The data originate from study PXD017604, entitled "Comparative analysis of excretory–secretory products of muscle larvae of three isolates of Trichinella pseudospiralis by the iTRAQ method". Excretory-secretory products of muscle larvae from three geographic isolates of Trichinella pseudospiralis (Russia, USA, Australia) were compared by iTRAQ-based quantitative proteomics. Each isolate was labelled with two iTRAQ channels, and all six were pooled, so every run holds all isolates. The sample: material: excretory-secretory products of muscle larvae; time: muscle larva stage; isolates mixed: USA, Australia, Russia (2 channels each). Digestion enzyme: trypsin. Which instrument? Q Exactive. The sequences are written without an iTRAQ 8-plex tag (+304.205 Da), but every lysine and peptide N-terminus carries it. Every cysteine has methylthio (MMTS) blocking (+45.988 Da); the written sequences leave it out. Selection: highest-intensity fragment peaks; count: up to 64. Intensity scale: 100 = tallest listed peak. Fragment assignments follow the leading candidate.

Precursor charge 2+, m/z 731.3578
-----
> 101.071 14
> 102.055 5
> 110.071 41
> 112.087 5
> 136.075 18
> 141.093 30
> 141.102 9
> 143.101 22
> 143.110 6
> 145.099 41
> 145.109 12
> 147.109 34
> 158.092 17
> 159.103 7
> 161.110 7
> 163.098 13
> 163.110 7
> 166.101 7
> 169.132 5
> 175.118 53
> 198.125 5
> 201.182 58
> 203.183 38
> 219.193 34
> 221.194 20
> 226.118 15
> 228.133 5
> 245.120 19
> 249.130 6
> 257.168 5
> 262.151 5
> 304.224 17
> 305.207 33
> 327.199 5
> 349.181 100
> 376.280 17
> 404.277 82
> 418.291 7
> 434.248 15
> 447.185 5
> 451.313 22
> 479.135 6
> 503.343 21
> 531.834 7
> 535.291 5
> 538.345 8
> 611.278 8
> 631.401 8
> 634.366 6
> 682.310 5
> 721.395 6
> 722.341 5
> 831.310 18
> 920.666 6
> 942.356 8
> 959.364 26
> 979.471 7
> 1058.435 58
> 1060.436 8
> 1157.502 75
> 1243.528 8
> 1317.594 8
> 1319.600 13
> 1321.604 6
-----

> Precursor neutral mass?
Evaluating 2 × (m/z − 1.00728) gives 1460.701 Da.

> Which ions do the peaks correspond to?
175.118  y1
262.151  y2
349.181  y3
611.278  y5
682.310  y6
831.310  y7
959.364  y8
1058.435  y9
404.277  b1
503.343  b2
631.401  b3
158.092  y1-17
245.120  y2-17
447.185  y4-17
942.356  y8-17
376.280  a1
722.341  prec-18^2
101.071  imm. Q
112.087  imm. R-17

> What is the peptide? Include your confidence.
VVQCAFDSSR (99%)

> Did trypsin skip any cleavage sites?
Zero missed sites.

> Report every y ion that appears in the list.
y1, y2, y3, y5, y6, y7, y8 and y9.